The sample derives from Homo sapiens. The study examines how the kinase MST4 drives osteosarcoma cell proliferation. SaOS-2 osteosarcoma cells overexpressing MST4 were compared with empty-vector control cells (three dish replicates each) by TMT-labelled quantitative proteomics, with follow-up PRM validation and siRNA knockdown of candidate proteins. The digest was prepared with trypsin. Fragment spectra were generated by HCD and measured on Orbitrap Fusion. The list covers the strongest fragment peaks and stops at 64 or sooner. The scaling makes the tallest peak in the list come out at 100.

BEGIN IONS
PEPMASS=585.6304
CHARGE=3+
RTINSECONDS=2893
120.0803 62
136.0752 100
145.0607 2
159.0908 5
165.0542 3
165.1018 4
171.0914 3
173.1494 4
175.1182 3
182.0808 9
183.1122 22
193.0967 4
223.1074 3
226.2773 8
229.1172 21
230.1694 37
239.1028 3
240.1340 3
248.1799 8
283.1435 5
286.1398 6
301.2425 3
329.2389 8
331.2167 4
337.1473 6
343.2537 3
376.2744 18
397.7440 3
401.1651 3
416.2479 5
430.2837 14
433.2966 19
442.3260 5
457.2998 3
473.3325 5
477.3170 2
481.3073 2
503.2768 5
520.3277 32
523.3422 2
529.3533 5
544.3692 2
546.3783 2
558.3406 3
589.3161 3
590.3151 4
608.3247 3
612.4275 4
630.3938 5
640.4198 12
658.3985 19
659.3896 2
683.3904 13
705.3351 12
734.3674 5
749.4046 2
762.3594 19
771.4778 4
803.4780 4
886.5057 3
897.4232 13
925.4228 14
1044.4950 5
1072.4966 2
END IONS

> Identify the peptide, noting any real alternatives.
[TMT6plex]-WSSN[Deamidated]GYFYSGK[TMT6plex], probability 99%

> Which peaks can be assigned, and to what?
- 120.0803: imm. F
- 136.0752: imm. Y
- 145.0607: SG internal
- 159.0908: imm. W
- 230.1694: cleaved tag
- 376.2744: y1
- 416.2479: b1
- 433.2966: y2
- 503.2768: b2
- 520.3277: y3
- 590.3151: b3
- 683.3904: y4
- 705.3351: b4
- 734.3674: a5
- 762.3594: b5
- 897.4232: a6
- 925.4228: b6
- 1044.4950: a7
- 1072.4966: b7

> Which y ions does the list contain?
y1, y2, y3 and y4.